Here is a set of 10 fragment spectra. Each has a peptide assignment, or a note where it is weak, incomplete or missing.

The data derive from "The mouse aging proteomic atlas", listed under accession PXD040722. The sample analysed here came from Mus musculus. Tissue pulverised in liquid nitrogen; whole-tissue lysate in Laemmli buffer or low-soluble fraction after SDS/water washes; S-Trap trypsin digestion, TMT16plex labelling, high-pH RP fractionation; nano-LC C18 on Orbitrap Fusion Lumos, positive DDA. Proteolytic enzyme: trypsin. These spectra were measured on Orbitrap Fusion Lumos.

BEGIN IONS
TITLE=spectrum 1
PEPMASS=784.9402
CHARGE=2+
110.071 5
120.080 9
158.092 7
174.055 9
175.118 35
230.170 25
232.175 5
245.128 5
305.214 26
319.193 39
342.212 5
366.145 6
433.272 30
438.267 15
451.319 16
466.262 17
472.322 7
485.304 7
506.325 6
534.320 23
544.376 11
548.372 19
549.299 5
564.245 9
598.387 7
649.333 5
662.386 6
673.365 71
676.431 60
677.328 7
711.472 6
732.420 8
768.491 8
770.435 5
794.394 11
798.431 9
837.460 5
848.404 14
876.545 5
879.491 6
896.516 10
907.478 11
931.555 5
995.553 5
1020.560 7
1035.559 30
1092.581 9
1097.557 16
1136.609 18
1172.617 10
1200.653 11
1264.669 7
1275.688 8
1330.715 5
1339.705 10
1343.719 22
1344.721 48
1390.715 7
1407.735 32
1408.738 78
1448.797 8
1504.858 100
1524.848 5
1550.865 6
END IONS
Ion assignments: {"y1 +R": 175.118, "y4 +ILA": 472.322, "y6 +FW(+31.99)": 837.460, "y8 +PT": 1035.559, "y9 +T": 1136.609, "b1 +(+304.21)-Q": 433.272, "b2 +T": 534.320, "b4 +PT": 732.420, "b5 +F": 879.491, "b6 +W(+31.99)": 1097.557, "y1-NH3": 158.092, "y3-NH3": 342.212, "y5-NH3": 673.365, "a2": 506.325, "int PTFW(+31.99)": 564.245, "int PTFW(+31.99)I": 677.328, "imm(F)": 120.080, "whole tag": 305.214}
Call: (+304.21)-QTPTFW(+31.99)ILAR
Probability correct: 0.90
Mods: a TMTpro tag on the N-terminus and dioxidation on W6
Matched intensity: 30%
Protein match: NEDD8-activating enzyme E1 regulatory subunit (Nae1, Q8VBW6)

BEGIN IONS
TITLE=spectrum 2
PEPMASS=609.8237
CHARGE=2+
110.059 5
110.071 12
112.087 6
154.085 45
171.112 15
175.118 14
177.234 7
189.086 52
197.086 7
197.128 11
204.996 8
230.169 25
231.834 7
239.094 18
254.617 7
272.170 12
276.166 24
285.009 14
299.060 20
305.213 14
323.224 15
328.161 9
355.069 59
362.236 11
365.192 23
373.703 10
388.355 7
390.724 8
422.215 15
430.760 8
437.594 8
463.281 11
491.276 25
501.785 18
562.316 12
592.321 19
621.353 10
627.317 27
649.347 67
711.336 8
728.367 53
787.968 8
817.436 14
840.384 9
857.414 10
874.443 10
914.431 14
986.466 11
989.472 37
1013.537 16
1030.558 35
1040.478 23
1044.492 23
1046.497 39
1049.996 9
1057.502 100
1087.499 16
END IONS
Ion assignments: {"y1 +R": 175.118, "y6": 627.317, "y7 +T": 728.367, "y8 +E": 857.414, "b1 +(+304.21)-G": 362.236, "b2 +E": 491.276, "b3 +T": 592.321, "b4 +G": 649.347, "b6 +PQ": 874.443, "y3-NH3": 328.161, "y7-NH3": 711.336, "y8-NH3": 840.384, "a2": 463.281, "a4": 621.353, "imm(R-NH3)": 112.087, "whole tag": 305.213}
Call: (+304.21)-GETGPQGP(+15.99)R
Probability correct: 0.50
Next best: (+304.21)-GETGP(+15.99)QGPR (prob. 0.10); another sequence or form (prob. 0.40)
Localization is not certain.

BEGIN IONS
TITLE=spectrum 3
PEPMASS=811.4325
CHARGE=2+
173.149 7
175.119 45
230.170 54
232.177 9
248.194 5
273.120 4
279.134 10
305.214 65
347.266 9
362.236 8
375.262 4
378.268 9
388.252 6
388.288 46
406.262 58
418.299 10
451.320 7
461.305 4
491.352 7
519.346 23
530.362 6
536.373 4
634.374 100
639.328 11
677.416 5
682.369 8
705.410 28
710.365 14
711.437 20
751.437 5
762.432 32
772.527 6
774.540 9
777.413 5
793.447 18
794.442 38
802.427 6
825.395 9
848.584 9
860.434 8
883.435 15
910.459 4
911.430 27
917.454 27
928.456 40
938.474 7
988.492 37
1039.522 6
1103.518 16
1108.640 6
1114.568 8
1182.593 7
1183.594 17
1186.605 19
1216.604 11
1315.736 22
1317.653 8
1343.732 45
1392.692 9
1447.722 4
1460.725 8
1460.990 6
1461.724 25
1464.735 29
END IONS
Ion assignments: {"y2 +PY": 279.134, "y3 +K[+304.2071]": 711.437, "y4 +C[+45.9877]": 860.434, "y5 +G": 917.454, "y6 +A": 988.492, "y7 +D": 1103.518, "y8 +I": 1216.604, "b1 +[+304.2071]-T": 406.262, "b2 +I": 519.346, "b3 +D": 634.374, "b4 +A": 705.410, "b5 +G": 762.432, "b6 +C[+45.9877]": 911.430, "b7 +K[+304.2071]": 1343.732, "a1": 378.268, "a2": 491.352, "a4": 677.416, "a6": 883.435, "a7": 1315.736, "parent-H2O²⁺": 802.427, "int K[+304.2071]P": 530.362, "int GC[+45.9877]K[+304.2071]": 639.328, "int AGC[+45.9877]K[+304.2071]": 710.365, "whole tag": 305.214}
Call: [+304.2071]-TIDAGC[+45.9877]K[+304.2071]PY
Probability correct: 0.90

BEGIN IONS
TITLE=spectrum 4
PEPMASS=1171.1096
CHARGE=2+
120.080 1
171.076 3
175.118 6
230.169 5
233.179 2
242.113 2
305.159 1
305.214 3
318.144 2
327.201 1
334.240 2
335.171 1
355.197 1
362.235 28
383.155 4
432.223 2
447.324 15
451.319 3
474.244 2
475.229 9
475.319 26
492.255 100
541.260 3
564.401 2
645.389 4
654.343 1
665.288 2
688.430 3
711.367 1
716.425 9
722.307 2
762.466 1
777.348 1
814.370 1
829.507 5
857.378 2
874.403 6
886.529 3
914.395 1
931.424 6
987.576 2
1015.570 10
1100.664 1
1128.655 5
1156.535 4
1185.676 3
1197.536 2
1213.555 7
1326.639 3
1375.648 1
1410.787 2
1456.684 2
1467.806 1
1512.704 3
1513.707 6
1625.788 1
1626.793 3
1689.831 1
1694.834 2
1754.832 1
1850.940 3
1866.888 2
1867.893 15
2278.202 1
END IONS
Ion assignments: {"y1 +R": 175.118, "y4 +P(+15.99)GF": 492.255, "y7 +P(+15.99)GD": 777.348, "y8 +P": 874.403, "y9 +G": 931.424, "y11 +PQ": 1156.535, "y12 +G": 1213.555, "y13 +I": 1326.639, "y15 +GE": 1512.704, "y16 +L": 1625.788, "y19 +P(+15.99)GA": 1866.888, "b1 +(+304.21)-G": 362.235, "b2 +L": 475.319, "b4 +P(+15.99)G": 645.389, "b5 +A": 716.425, "b6 +L": 829.507, "b7 +G": 886.529, "b8 +E": 1015.570, "b9 +I": 1128.655, "b10 +G": 1185.676, "b12 +PQ": 1410.787, "b13 +G": 1467.806, "y2-NH3": 305.159, "y4-H2O": 474.244, "y4-NH3": 475.229, "y8-NH3": 857.378, "y9-NH3": 914.395, "a1": 334.240, "a2": 447.324, "a5": 688.430, "a8": 987.576, "a9": 1100.664, "int P(+15.99)G": 171.076, "int P(+15.99)GA": 242.113, "int P(+15.99)GF": 318.144, "int LP(+15.99)GA": 355.197, "int PP(+15.99)GD": 383.155, "int P(+15.99)GALGE": 541.260, "imm(F)": 120.080, "whole tag": 305.214}
Call: (+304.21)-GLP(+15.99)GALGEIGPQGPP(+15.99)GDP(+15.99)GFR
Probability correct: 0.75
Next best: another sequence or form (prob. 0.25)

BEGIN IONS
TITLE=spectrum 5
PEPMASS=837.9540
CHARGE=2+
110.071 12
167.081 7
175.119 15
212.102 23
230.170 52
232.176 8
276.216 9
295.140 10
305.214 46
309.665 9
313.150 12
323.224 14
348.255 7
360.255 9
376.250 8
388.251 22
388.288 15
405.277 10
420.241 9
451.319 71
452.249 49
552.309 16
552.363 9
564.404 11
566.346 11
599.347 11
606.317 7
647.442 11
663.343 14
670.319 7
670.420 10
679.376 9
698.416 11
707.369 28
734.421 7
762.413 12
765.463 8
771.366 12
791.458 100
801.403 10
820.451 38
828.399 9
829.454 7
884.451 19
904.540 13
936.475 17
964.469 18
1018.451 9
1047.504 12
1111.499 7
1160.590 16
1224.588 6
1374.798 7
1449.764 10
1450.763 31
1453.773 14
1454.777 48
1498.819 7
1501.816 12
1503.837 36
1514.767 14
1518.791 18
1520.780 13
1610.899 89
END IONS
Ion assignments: {"y1 +K(+304.21)": 451.319, "y2 +D": 566.346, "y4 +PQ": 791.458, "y5 +L": 904.540, "b1 +(+304.21)-M(+15.99)": 452.249, "b2 +W(+31.99)": 670.319, "b3 +T": 771.366, "b4 +L": 884.451, "b7 +PQD": 1224.588, "b2-CH4SO": 606.317, "b3-CH4SO": 707.369, "b4-CH4SO": 820.451, "b7-CH4SO": 1160.590, "whole tag": 305.214}
Call: (+304.21)-M(+15.99)W(+31.99)TLPQDK(+304.21)
Probability correct: 0.90
Mods: a TMTpro tag on the N-terminus, oxidation on M1, dioxidation on W2 and a TMTpro tag on K8
Matched intensity: 36%
Protein match: p21-activated protein kinase-interacting protein 1 (Pak1ip1, Q9DCE5)

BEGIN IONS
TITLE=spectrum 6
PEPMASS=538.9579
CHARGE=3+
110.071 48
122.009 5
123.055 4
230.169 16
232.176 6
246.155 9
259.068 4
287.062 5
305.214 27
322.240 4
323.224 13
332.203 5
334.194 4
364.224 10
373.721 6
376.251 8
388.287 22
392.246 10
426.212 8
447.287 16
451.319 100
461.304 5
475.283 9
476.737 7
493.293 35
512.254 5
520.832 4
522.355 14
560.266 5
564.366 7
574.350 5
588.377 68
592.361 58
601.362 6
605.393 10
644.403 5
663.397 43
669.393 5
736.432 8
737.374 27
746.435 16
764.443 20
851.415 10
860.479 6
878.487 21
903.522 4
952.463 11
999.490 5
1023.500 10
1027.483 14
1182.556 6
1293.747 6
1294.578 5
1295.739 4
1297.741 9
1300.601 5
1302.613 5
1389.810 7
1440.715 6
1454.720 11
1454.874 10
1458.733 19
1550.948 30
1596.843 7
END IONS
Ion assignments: {"y1 +K[+304.2071]": 451.319, "y2 +H": 588.377, "y3 +C[+45.9877]": 737.374, "y4 +N": 851.415, "y4²⁺": 426.212, "y5 +T": 952.463, "y5²⁺": 476.737, "y6 +A": 1023.500, "y6²⁺": 512.254, "b1 +[+304.2071]-S": 392.246, "b2 +T": 493.293, "b3 +V": 592.361, "b4 +A": 663.397, "b5 +T": 764.443, "b6 +N": 878.487, "b7 +C[+45.9877]": 1027.483, "b2-H2O": 475.283, "b3-H2O": 574.350, "b5-H2O": 746.435, "b6-H2O": 860.479, "a3": 564.366, "a7": 999.490, "int C[+45.9877]H-CO": 259.068, "int C[+45.9877]H": 287.062, "imm(H)": 110.071, "whole tag": 305.214}
Call: [+304.2071]-STVATNC[+45.9877]HK[+304.2071]
Probability correct: 0.90
Protein match: Titin (Ttn, A2ASS6)

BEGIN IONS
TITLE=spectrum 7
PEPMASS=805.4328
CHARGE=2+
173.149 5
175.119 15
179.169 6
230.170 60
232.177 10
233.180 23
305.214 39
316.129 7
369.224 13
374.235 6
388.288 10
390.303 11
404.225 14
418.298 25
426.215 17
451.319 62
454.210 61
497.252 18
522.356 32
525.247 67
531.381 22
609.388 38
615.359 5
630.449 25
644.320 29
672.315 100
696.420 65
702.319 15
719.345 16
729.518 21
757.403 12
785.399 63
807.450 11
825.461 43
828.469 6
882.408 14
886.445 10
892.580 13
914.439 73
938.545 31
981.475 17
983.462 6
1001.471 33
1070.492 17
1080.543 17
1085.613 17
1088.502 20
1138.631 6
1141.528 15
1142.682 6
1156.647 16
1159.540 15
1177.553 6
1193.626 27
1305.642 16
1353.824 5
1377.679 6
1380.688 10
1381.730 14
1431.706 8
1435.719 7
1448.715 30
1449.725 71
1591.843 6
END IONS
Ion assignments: {"y1 +K[+304.2071]": 451.319, "y2 +A": 522.356, "y3 +S": 609.388, "y4 +S": 696.420, "y5 +E": 825.461, "y6 +L": 938.545, "y7 +F": 1085.613, "y8 +A": 1156.647, "b1 +[+304.2071]-C[+45.9877]": 454.210, "b2 +A": 525.247, "b3 +F": 672.315, "b4 +L": 785.399, "b5 +E": 914.439, "b6 +S": 1001.471, "b7 +S": 1088.502, "b8 +A": 1159.540, "y5-H2O": 807.450, "y5-H2O²⁺": 404.225, "y8-H2O": 1138.631, "b6-H2O": 983.462, "b7-H2O": 1070.492, "b8-H2O": 1141.528, "a1": 426.215, "a2": 497.252, "a3": 644.320, "a4": 757.403, "a5": 886.445, "whole tag": 305.214}
Call: [+304.2071]-C[+45.9877]AFLESSAK[+304.2071]
Probability correct: 0.90

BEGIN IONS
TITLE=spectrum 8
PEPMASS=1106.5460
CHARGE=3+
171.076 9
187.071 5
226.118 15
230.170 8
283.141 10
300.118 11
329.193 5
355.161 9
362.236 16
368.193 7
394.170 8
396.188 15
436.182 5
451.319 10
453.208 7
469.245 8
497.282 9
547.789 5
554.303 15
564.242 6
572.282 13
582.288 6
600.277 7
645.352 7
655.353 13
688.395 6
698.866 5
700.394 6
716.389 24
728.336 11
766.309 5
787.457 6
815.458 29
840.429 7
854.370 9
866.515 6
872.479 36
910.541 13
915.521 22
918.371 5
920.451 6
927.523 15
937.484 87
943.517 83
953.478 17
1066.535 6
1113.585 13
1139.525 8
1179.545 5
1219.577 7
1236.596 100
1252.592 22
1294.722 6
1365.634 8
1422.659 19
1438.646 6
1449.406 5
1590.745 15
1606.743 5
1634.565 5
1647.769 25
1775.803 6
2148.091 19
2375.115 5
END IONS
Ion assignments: {"y3 +GPR": 329.193, "y5 +PA": 497.282, "y6 +G": 554.303, "y7 +T": 655.353, "y9 +GQ": 840.429, "y10 +P": 937.484, "y10²⁺": 469.245, "y11 +E": 1066.535, "y13 +P(+15.99)G": 1236.596, "y14 +E": 1365.634, "y15 +G": 1422.659, "y17 +PA": 1590.745, "y18 +G": 1647.769, "y25": 2375.115, "b1 +(+304.21)-G": 362.236, "b4 +P(+15.99)P(+15.99)G": 645.352, "b5 +A": 716.389, "b6 +V": 815.458, "b7 +G": 872.479, "b8 +A": 943.517, "b10 +P(+15.99)G": 1113.585, "y10-NH3": 920.451, "y13-NH3": 1219.577, "y25-NH3²⁺": 1179.545, "a5": 688.395, "a6": 787.457, "a8": 915.521, "int P(+15.99)G": 171.076, "int GE": 187.071, "int PQ": 226.118, "int GPQ": 283.141, "int GEP(+15.99)": 300.118, "int P(+15.99)P(+15.99)GA": 355.161, "int P(+15.99)GPQ": 396.188, "int P(+15.99)GPQG": 453.208, "int P(+15.99)GPQGF": 600.277}
Call: (+304.21)-GP(+15.99)P(+15.99)GAVGAP(+15.99)GPQGFQGPAGEP(+15.99)GEPGQTGPAGPR
Probability correct: 0.75
Next best: another sequence or form (prob. 0.25)

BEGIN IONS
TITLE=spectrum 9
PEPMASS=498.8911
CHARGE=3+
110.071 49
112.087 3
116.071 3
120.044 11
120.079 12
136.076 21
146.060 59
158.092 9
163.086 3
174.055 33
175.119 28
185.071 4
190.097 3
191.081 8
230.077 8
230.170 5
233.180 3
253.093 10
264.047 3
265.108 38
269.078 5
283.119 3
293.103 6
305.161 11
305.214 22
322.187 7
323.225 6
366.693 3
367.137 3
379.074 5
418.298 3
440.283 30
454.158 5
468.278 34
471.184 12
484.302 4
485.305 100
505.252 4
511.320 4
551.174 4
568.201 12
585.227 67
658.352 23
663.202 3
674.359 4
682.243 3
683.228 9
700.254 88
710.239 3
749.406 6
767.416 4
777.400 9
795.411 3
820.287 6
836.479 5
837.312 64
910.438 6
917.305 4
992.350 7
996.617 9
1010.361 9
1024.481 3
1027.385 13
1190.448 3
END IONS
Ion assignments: {"y1 +R": 175.119, "y2 +F": 322.187, "y3 +C[+45.9877]": 471.184, "y4 +N": 585.227, "y5 +D": 700.254, "y6 +H": 837.312, "y7 +W[+3.9949]": 1027.385, "b1 +[+304.2071]-Y": 468.278, "b2 +W[+3.9949]": 658.352, "b3 +H": 795.411, "b4 +D": 910.438, "b5 +N": 1024.481, "y1-NH3": 158.092, "y2-NH3": 305.161, "y3-NH3": 454.158, "y4-NH3": 568.201, "y5-H2O": 682.243, "y5-NH3": 683.228, "y6-NH3": 820.287, "y7-NH3": 1010.361, "b3-H2O": 777.400, "a1": 440.283, "a3": 767.416, "int DN": 230.077, "int HD": 253.093, "int NC[+45.9877]": 264.047, "int HDN": 367.137, "int DNC[+45.9877]": 379.074, "imm(H)": 110.071, "imm(R-NH3)": 112.087, "imm(F)": 120.079, "imm(Y)": 136.076, "whole tag": 305.214}
Call: [+304.2071]-YW[+3.9949]HDNC[+45.9877]FR
Probability correct: 0.40
Next best: another sequence or form (prob. 0.60)

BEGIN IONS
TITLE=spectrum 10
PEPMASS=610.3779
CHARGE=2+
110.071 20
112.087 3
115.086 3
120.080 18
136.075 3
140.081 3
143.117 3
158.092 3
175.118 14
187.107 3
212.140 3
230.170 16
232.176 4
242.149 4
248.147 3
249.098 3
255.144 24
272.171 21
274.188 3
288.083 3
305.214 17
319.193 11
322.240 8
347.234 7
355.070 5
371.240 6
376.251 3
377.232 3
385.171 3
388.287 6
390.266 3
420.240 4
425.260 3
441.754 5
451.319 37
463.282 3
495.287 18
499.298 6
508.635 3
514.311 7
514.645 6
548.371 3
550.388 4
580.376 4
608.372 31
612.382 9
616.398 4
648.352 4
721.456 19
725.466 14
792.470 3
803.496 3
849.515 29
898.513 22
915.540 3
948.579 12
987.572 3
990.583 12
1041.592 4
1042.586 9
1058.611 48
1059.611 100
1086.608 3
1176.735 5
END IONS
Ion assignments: {"y1 +R": 175.118, "y2 +P": 272.171, "y3 +V": 371.240, "y4 +Q": 499.298, "y5 +I": 612.382, "y6 +I": 725.466, "b1 +(+304.21)-W(+3.99)": 495.287, "b2 +I": 608.372, "b3 +I": 721.456, "b4 +Q": 849.515, "b5 +V": 948.579, "y1-NH3": 158.092, "y2-NH3": 255.144, "a2": 580.376, "imm(R-NH3)": 112.087, "whole tag": 305.214}
Call: (+304.21)-W(+3.99)IIQVPR
Probability correct: 0.90
Mods: a TMTpro tag on the N-terminus and oxidation to kynurenine on W1
Matched intensity: 34%
Protein match: AMP deaminase 3 (Ampd3, O08739)